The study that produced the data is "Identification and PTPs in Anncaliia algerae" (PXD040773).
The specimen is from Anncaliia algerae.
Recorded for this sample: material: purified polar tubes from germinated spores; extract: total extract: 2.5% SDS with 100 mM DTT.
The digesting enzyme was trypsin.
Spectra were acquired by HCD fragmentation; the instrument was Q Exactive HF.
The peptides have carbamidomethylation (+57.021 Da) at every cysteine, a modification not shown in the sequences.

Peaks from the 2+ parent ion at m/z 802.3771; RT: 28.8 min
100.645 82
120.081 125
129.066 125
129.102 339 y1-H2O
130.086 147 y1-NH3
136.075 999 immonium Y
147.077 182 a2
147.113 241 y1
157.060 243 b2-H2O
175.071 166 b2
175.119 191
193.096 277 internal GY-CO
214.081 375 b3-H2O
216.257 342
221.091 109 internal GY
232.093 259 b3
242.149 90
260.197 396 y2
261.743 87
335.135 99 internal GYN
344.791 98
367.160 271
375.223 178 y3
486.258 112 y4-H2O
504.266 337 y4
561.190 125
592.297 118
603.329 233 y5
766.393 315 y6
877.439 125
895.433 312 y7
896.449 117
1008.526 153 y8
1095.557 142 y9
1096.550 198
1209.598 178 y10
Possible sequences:
1. SSGYNSLEYVEDLK: very strong, 99%
Molecular formula: C70H106N16O27
Calculated mass: 1602.7413 Da
Error: -1.1 ppm
Matched intensity: 73%
Backbone bonds with an ion: 12 of 13
From protein: T-complex protein 1, epsilon subunit (H312_01045, A0A059F2H0)
Residues: 452-465
Organism: Anncaliia algerae
Measured neutral mass: 1602.740 Da
Stretches of unproven order: none